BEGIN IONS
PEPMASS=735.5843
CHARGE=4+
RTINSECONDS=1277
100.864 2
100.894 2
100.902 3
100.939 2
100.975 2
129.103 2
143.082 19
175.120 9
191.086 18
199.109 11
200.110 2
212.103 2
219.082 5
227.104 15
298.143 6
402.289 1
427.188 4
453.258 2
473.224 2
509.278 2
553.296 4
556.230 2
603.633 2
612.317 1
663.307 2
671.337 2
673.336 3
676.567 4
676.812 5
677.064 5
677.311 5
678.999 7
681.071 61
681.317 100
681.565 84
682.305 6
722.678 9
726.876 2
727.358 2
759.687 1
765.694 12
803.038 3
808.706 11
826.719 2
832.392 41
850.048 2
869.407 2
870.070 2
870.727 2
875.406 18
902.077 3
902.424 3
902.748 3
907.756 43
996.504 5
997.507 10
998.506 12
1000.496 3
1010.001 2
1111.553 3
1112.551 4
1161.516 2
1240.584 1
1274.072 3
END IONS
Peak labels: 175.120: y1 +R | 402.289: y3 +VK | 453.258: y7++ | 553.296: y9++ +AE | 603.633: y15+++ | 678.999: y17+++ +PE | 722.678: y18+++ +M | 765.694: y19+++ +E | 808.706: y20+++ +E | 832.392: y21+++ +A | 875.406: y22+++ +E | 907.756: y23+++ +P | 681.071: y23++++ | 219.082: b2 +SM | 191.086: a2 | 298.143: internal PEA | 427.188: internal PEAE | 556.230: internal PEAEE | 681.317: y23++++ M+1 | 681.565: y23++++ M+2
Matches:
  SMPEAEEMPEAERMSEAERMSEVKR: almost certain
Formula: C117H195N35O45S4
Calculated mass: 2938.2929 Da
Explained intensity: 72%
Protein match: 2Fe-2S ferredoxin-type iron-sulfur binding domain protein (DEACI_0299, A0A8S0Y0B7)
Measured neutral mass: 2938.308 Da

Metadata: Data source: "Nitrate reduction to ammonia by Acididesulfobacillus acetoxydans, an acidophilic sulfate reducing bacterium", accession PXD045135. Sample species: Acididesulfobacillus acetoxydans. The sample: strain: DSM 29876; material: cells; medium: anoxic basal medium with glycerol and yeast extract; time: mid-exponential phase; treatment: nitrate as electron acceptor (20 mM nitrate). The enzyme used for digestion was trypsin. Instrument: Orbitrap Exploris 480, HCD.